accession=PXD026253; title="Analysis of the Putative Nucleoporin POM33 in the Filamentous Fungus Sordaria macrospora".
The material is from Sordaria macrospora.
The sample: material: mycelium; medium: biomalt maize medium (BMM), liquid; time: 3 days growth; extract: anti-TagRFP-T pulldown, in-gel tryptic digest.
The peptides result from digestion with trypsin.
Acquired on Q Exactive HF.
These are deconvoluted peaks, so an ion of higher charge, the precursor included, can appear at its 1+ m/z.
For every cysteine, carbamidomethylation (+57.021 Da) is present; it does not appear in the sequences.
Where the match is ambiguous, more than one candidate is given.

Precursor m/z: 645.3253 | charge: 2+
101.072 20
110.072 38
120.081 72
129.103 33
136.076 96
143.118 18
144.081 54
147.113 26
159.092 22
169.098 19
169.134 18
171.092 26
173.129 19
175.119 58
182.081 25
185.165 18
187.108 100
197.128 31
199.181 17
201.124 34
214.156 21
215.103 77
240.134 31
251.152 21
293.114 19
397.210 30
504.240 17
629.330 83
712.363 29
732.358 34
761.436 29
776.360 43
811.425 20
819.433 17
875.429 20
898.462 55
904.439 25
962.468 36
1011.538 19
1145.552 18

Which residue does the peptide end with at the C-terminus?
R, arginine.

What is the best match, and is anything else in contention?
DVLSVM(ox)PVEER
Confidence: confident
Runners-up: none in contention

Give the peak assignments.
a2	187.108
y5	629.330
b2	215.103
y1	175.119
y8-CH4SO	898.462
y6	776.360
y8	962.468
b4-H2O	397.210
y6-CH4SO	712.363
y7	875.429